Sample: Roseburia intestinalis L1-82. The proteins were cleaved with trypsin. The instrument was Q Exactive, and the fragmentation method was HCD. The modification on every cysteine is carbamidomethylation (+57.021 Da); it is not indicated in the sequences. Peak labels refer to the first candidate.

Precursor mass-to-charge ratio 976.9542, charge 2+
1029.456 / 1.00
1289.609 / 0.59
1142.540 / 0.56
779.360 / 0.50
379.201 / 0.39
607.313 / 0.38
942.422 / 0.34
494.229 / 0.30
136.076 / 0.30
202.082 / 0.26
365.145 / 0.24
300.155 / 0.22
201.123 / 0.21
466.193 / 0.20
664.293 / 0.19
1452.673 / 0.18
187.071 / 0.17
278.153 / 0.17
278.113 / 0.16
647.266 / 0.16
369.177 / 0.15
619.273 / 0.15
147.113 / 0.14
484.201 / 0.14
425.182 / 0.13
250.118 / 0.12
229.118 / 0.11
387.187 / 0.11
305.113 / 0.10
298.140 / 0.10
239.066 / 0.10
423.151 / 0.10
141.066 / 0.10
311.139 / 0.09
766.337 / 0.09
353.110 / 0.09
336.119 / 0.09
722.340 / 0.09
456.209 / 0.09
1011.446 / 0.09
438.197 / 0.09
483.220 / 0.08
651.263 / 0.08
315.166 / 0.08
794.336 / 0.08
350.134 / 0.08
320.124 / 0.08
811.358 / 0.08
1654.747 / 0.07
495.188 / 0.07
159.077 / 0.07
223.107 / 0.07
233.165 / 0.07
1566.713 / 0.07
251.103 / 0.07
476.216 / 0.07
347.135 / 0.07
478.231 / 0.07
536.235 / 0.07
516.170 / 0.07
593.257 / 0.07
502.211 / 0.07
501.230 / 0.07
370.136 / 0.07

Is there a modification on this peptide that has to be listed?
No modification to report.

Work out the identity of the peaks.
147.11 y(1) +K | 278.15 y(2) +M | 379.20 y(3) +T | 494.23 y(4) +D | 607.31 y(5) +L | 722.34 y(6) +D | 779.36 y(7) +G | 942.42 y(8) +Y | 1029.46 y(9) +S | 1142.54 y(10) +I | 1289.61 y(11) +F | 1452.67 y(12) +Y | 1566.71 y(13) +N | 187.07 b(2) +AD | 300.16 b(3) +L | 387.19 b(4) +S | 501.23 b(5) +N | 664.29 b(6) +Y | 811.36 b(7) +F | 476.22 y(4)-H2O | 1011.45 y(9)-H2O | 369.18 b(4)-H2O | 483.22 b(5)-H2O | 484.20 b(5)-NH3 | 647.27 b(6)-NH3 | 794.34 b(7)-NH3 | 159.08 a(2) | 201.12 int. LS | 202.08 int. SN | 223.11 int. SY-CO | 229.12 int. DL | 250.12 int. NY-CO | 251.10 int. SY | 278.11 int. NY | 311.14 int. YF | 315.17 int. LSN | 336.12 int. YGD | 347.14 int. SNY-H2O | 365.15 int. SNY | 423.15 int. SYGD | 425.18 int. NYF | 478.23 int. LSNY | 136.08 Y immonium

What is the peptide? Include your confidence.
ADLSNYFISYGDLDTMK
Reliability: 99%

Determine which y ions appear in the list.
y1, y2, y3, y4, y5, y6, y7, y8, y9, y10, y11, y12 and y13.